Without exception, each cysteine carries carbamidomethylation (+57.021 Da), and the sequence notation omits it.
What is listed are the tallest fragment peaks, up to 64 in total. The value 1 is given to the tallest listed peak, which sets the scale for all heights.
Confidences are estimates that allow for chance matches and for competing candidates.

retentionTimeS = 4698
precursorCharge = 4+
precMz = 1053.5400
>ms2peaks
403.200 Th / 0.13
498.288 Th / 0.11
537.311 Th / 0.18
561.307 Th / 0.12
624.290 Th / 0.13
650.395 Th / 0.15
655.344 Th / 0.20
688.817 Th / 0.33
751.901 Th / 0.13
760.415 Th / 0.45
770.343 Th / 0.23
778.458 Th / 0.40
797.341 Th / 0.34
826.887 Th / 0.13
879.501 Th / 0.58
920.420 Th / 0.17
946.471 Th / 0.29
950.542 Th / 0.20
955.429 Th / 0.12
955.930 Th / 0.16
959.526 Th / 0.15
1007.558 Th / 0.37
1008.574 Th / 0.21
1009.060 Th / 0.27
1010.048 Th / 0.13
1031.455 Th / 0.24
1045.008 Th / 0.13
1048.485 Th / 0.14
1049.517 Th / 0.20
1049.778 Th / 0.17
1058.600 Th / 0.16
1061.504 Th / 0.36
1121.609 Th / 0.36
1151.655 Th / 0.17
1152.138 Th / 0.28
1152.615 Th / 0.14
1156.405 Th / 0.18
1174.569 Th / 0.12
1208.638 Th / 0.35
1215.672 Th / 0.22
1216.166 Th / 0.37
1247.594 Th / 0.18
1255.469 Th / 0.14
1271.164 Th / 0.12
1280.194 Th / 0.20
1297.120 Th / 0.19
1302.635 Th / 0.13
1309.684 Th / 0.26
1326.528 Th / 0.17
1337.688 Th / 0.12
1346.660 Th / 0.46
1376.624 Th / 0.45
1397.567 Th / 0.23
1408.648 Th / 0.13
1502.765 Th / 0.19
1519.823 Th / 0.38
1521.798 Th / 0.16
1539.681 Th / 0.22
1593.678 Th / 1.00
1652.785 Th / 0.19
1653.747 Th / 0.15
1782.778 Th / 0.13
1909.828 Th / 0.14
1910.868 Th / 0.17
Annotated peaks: 537.311 (y4) | 561.307 (y11^2+) | 624.290 (b10^2+) | 650.395 (y5) | 655.344 (y13^2+) | 688.817 (b11^2+) | 751.901 (y15-NH3^2+) | 760.415 (y15^2+) | 770.343 (b12^2+) | 778.458 (y7) | 826.887 (b13^2+) | 879.501 (y8) | 946.471 (b8) | 950.542 (y9) | 955.429 (b16^2+) | 955.930 (b16^2+ iso1) | 959.526 (y19^2+) | 1007.558 (y10) | 1009.060 (y20^2+) | 1048.485 (b17^2+) | 1058.600 (y21^2+) | 1061.504 (b9) | 1121.609 (y11) | 1151.655 (y22^2+) | 1208.638 (y12) | 1215.672 (y24^2+) | 1216.166 (y24^2+ iso1) | 1247.594 (b10) | 1271.164 (y25-H2O^2+) | 1280.194 (y25^2+) | 1297.120 (b22^2+) | 1309.684 (y13) | 1346.660 (b23^2+) | 1376.624 (b11) | 1519.823 (y15) | 1539.681 (b12) | 1652.785 (b13)
Top candidate: FTAQRENVDWEYLEGAWVVKGNVPLTSNGATGAISFKR [0.99]
Modifications: none; Chemical formula: C190H288N52O57; Explained intensity: 63%; Bonds covered: 22 of 37; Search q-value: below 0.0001; Source protein: Adhesin domain-containing protein (Esi_0024_0144, D8LJ91); Residues: 251-288; Neutral mass: 4210.131 Da; Stretches of unproven order: F1-V8, G15-A16, K20-N22, P24-L25, G32-A33, S35-R38

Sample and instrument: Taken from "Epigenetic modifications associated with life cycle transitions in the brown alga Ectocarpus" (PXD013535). The material is from Ectocarpus siliculosus. Proteins were digested with trypsin. Setup: Q Exactive HF-X, HCD.